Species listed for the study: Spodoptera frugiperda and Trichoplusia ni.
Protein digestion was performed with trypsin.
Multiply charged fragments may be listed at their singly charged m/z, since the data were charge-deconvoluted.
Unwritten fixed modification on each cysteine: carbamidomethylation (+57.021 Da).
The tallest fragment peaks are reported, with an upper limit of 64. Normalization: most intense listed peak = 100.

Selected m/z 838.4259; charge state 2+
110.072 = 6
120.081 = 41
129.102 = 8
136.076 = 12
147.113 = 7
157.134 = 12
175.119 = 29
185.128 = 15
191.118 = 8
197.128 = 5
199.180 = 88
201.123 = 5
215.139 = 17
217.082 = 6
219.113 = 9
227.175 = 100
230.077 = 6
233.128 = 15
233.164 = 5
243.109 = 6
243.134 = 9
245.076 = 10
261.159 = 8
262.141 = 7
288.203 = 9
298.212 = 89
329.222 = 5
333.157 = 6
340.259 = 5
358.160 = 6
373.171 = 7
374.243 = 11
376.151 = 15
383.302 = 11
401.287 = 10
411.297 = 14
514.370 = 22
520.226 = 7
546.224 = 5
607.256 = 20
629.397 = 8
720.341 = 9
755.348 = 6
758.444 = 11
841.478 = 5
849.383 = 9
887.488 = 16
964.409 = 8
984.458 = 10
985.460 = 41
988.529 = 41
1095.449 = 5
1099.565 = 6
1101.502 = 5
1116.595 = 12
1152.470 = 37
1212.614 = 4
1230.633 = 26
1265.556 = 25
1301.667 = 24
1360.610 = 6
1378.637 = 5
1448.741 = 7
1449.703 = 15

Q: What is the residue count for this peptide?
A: Length: 15 residues.

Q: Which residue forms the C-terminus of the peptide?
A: K, lysine.

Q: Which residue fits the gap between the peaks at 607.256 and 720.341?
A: A gap of 113.085 fits leucine or isoleucine (L/I), residue mass 113.084.

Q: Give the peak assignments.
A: 147.113 [y1] | 262.141 [y2] | 520.226 [y4] | 607.256 [y5] | 720.341 [y6] | 849.383 [y7] | 964.409 [y8] | 1095.449 [y9] | 1152.470 [y10] | 1265.556 [y11] | 1378.637 [y12] | 227.175 [b2] | 298.212 [b3] | 411.297 [b4] | 129.102 [y1-H2O] | 373.171 [y3-H2O] | 199.180 [a2] | 383.302 [a4] | 157.134 [int. IA-CO] | 185.128 [int. IA] | 201.123 [int. LS] | 215.139 [int. EL-CO] | 217.082 [int. SE] | 243.134 [int. EL] | 245.076 [int. DE] | 358.160 [int. DEL]

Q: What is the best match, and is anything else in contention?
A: IIAILGMDELSEEDK [0.99]

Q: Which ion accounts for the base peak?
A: At m/z 227.175: b2, corresponding to the first 2 residues (II), charge 1+.

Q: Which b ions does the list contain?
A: b2, b3 and b4.

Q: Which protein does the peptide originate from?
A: ATP synthase subunit beta (LOC118268204, A0A9R0D344, Spodoptera frugiperda), residues 426 to 440; the same sequence is also encoded elsewhere (other genes: 4).

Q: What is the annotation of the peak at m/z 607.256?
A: The signal at m/z 607.256 corresponds to y5, namely the last 5 residues (SEEDK), charge 1+.